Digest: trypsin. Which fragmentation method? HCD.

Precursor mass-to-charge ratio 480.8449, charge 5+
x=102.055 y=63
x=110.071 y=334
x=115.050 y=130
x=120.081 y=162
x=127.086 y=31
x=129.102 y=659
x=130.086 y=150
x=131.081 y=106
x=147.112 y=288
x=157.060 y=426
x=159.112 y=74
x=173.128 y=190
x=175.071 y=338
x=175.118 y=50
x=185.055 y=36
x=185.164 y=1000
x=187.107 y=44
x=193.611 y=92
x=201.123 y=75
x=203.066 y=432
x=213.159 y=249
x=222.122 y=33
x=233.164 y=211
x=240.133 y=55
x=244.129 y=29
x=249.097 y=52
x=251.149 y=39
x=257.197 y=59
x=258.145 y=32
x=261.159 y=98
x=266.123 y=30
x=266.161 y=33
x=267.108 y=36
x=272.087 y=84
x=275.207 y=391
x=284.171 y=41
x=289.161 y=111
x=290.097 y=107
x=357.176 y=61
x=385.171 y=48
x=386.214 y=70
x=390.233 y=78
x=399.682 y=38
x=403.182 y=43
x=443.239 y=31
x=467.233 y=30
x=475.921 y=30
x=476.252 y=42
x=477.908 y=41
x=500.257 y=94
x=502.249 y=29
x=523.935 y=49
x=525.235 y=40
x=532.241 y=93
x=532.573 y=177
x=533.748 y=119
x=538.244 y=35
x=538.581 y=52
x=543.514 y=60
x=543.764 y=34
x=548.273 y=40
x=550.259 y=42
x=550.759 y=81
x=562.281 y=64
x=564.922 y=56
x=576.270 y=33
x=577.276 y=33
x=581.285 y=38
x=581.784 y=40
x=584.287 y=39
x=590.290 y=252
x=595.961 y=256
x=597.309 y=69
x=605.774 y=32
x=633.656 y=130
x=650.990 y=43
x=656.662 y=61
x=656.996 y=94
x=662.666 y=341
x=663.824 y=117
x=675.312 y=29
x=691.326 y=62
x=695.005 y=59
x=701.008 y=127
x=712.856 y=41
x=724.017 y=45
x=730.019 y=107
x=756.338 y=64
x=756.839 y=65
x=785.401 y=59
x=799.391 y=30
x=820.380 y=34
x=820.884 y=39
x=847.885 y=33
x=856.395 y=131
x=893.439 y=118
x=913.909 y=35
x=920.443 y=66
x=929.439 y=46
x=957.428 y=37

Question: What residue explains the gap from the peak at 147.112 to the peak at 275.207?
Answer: They sit 128.095 apart, and that matches lysine (K) (residue mass 128.095).

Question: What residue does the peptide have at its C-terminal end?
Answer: That is lysine (K).

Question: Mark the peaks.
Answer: 147.112 (y(1)), 275.207 (y(2)), 390.233 (y(3)), 562.281 (y(5)), 691.326 (y(6)), 467.233 (y(8)^2+), 785.401 (y(13)^2+), 523.935 (y(13)^3+), 893.439 (y(15)^2+), 595.961 (y(15)^3+), 633.656 (y(16)^3+), 662.666 (y(17)^3+), 701.008 (y(18)^3+), 730.019 (y(19)^3+), 213.159 (b(2)), 502.249 (b(5)), 129.102 (y(1)-H2O), 130.086 (y(1)-NH3), 257.197 (y(2)-H2O), 187.107 (y(3)-NH3^2+), 244.129 (y(4)-H2O^2+), 185.164 (a(2)), 272.087 (int SDS-H2O), 290.097 (int SDS), 403.182 (int SDSL), 102.055 (imm. E), 110.071 (imm. H)

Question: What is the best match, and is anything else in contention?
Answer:
#1 LVSDSLSEHEKNKNKEGDDKK, confident

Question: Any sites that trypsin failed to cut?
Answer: 4 in total, after K11, K13, K15 and K20.